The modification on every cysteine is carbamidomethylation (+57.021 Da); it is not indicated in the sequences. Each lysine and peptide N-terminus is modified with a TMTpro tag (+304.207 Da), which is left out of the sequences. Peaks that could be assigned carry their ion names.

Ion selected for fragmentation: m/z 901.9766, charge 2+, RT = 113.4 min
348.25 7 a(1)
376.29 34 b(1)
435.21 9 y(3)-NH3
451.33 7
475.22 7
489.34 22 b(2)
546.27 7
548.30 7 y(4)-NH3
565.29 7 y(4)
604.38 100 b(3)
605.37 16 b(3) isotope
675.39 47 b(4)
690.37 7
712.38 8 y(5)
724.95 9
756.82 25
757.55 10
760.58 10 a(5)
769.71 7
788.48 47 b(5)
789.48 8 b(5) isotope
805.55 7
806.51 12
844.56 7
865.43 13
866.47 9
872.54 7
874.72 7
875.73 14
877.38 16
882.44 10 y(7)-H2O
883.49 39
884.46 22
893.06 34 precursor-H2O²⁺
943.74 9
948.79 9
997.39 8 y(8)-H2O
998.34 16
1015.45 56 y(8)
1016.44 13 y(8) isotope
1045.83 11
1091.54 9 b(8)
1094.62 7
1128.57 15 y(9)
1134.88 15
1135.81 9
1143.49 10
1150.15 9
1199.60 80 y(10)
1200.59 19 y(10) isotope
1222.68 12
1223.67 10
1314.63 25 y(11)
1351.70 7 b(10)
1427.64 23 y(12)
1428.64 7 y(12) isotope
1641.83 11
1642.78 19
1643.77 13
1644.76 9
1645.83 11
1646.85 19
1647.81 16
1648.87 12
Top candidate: AIDALN(deam)GMFLNYR, likely, 70%
Measured neutral mass: 1801.939 Da

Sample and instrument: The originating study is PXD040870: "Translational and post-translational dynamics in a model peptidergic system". Sample from Rattus norvegicus. The sample: strain: Sprague Dawley; material: supraoptic nucleus (neuronal cell bodies); group: treatments mixed within TMT plex: control and 48 h water deprivation; fraction: 12. Digestion of the proteins employed trypsin. Note that the data were acquired on Orbitrap Fusion Lumos with CID fragmentation. Fragment masses are of low resolution, good to about 0.5 m/z.